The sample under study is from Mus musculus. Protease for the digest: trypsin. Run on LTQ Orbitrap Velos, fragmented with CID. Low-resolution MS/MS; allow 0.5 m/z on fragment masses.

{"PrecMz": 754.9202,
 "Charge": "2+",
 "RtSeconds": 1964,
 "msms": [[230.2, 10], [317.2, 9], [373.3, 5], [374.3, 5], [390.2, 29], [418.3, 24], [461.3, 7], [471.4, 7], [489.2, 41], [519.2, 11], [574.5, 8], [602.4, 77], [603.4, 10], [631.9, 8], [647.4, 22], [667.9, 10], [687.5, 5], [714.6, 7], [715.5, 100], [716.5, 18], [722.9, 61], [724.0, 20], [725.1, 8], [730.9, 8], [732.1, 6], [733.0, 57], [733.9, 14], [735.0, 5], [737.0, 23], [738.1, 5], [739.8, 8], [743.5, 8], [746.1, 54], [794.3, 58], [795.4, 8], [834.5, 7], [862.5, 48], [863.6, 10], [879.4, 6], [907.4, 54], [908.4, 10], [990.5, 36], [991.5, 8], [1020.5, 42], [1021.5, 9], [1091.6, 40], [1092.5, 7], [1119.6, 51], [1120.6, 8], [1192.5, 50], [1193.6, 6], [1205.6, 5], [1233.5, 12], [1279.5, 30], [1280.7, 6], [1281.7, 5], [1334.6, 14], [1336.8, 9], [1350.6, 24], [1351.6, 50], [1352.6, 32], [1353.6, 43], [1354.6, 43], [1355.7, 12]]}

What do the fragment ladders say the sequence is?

Taking the precursor at m/z 754.9202 with its charge of 2+, we get a neutral mass of 1507.826 Da.

y ions read from the C-terminal end; the starting point is water plus a proton (19.018):
y ion 519.2: +500.2 = an unresolved gap
y ion 647.4: +128.2 = Q
y ion 794.3: +146.9 = F
y ion 907.4: +113.1 = L/I
y ion 1020.5: +113.1 = L/I
y ion 1091.6: +71.1 = A
y ion 1192.5: +100.9 = T
Remainder from the last y ion to MH+: 316.3 = S with the terminal +229.16

We read the b series from the N-terminus, starting from a proton (1.007):
b1 317.2: +316.2 = S with the terminal +229.16
b2 418.3: +101.1 = T
b3 489.2: +70.9 = A
b4 602.4: +113.2 = L/I
b5 715.5: +113.1 = L/I
b6 862.5: +147.0 = F
b7 990.5: +128.0 = Q
b8 1119.6: +129.1 = E
b9 1233.5: +113.9 = N
b10 1334.6: +101.1 = T
The gap from the last b ion to the whole peptide (MH+, less water) is 156.2, which corresponds to R

The match is the peptide (+229.16)-STALLFQENTR. Its calculated mass is 1507.820 Da. The mass differences alone cannot distinguish L from I.

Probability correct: 0.99
Labelled peaks:
519.2 → y4
647.4 → y5
794.3 → y6
907.4 → y7
1020.5 → y8
1091.6 → y9
1192.5 → y10
317.2 → b1
418.3 → b2
489.2 → b3
602.4 → b4
715.5 → b5
862.5 → b6
990.5 → b7
1119.6 → b8
1233.5 → b9
1334.6 → b10
373.3 → y3-17
471.4 → b3-18
461.3 → a3
687.5 → a5
834.5 → a6
1205.6 → a9
390.2 → y3 or a2
746.1 → parent-18^2
603.4 → b4+i
716.5 → b5+i
795.4 → y6+i
863.6 → b6+i
908.4 → y7+i
991.5 → b7+i
1021.5 → y8+i
1092.5 → y9+i
1120.6 → b8+i
1193.6 → y10+i